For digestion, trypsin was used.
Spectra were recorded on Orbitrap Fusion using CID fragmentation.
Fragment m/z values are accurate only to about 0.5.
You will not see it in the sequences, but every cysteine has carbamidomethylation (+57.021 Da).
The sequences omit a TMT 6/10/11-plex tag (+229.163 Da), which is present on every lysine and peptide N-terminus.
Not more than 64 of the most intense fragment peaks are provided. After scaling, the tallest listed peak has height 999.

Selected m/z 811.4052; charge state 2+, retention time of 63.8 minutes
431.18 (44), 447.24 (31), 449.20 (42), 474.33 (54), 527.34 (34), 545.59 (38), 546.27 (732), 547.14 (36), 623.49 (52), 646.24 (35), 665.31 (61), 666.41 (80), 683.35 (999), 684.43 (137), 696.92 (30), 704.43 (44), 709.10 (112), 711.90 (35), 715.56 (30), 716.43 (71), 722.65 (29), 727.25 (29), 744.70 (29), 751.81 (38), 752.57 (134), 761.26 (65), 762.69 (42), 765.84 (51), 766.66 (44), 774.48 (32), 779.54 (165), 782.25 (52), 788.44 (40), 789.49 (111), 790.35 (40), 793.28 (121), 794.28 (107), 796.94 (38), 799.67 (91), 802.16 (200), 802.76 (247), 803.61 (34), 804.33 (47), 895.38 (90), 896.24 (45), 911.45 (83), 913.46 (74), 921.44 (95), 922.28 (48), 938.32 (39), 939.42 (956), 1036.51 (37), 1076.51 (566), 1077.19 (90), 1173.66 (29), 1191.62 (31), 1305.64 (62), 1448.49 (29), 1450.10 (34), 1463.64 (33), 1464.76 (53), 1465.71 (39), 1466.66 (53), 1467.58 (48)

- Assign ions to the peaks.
  683.35 (y7), 913.46 (y9), 1076.51 (y10), 1191.62 (y11), 1305.64 (y12), 431.18 (b2), 546.27 (b3), 939.42 (b6), 1036.51 (b7), 665.31 (y7-H2O), 666.41 (y7-NH3), 895.38 (y9-H2O), 793.28 (b5-NH3), 921.44 (b6-H2O), 911.45 (a6), 802.16 (p-H2O 2+), 547.14 (b3 isotope), 684.43 (y7 isotope), 896.24 (y9-H2O isotope), 922.28 (b6-H2O isotope)

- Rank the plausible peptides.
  {"SNDYTEPPSVAGR": "confident, 99%"}

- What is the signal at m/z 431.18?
  At m/z 431.18: b2, corresponding to the first 2 residues (SN), charge 1+.

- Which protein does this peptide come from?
  WWE domain-containing protein (PAPYR_2623, A0ABQ8UWL8), residues 308 to 320.